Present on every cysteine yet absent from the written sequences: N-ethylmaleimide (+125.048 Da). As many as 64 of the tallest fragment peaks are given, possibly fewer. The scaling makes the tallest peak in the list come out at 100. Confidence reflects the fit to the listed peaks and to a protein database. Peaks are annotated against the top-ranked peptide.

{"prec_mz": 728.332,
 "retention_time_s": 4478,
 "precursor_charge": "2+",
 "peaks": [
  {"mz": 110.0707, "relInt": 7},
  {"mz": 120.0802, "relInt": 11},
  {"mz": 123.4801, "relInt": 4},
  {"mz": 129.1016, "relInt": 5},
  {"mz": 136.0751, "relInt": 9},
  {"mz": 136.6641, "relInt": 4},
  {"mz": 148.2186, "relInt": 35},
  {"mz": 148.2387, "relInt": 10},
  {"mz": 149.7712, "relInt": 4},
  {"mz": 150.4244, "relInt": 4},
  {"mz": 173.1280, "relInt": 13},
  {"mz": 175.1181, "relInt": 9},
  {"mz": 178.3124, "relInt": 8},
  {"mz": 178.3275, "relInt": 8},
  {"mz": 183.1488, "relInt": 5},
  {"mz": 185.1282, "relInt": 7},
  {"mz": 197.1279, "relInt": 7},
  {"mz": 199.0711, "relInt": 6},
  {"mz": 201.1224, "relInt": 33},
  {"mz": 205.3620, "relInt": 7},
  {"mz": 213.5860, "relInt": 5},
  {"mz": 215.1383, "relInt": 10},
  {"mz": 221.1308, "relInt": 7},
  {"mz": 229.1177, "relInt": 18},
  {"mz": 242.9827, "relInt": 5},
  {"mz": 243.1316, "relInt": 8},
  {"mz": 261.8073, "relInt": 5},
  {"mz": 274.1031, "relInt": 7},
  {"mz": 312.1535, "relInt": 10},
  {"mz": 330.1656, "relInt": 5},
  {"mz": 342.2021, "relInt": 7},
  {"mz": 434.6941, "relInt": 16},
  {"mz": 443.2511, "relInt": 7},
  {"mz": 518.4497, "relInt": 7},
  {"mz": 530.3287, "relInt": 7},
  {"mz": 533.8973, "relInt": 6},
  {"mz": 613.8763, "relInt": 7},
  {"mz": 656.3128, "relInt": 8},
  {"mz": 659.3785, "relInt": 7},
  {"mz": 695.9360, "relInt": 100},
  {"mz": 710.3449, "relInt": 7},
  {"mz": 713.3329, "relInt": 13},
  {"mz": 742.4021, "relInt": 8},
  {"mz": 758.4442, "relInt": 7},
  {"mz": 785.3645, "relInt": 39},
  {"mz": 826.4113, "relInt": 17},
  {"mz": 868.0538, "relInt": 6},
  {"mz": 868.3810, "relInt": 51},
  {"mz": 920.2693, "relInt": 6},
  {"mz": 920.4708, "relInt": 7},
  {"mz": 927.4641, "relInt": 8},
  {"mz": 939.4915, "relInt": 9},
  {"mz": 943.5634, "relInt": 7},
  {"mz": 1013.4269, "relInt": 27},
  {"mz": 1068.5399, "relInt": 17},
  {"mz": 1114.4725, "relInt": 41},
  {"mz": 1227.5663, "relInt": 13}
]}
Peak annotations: {"y(1) +R": 175.1181, "y(6)": 785.3645, "y(7) +C": 1013.4269, "y(8) +T": 1114.4725, "y(9) +I": 1227.5663, "b(2) +DI": 229.1177, "b(3) +I": 342.2021, "b(4) +T": 443.2511, "a(2)": 201.1224}
Proposed sequence: DIITCPVCEGR
Confidence: high, 99%
Other contenders: none close
Modified residues: only the fixed ones
Calculated monoisotopic mass: 1454.6534 Da
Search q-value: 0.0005
Precursor neutral mass: 1454.649 Da
Order not fixed by the main ion series: D1-I2, P6-G10

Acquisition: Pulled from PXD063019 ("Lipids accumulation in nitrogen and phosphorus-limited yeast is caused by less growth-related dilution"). The study's record names Yarrowia lipolytica and Rhodotorula toruloides. Experimental condition: strain: IFO0880; material: cells; method: label-free data-dependent acquisition, Orbitrap Fusion Lumos. Proteins were proteolysed with trypsin. Dissociation method: HCD.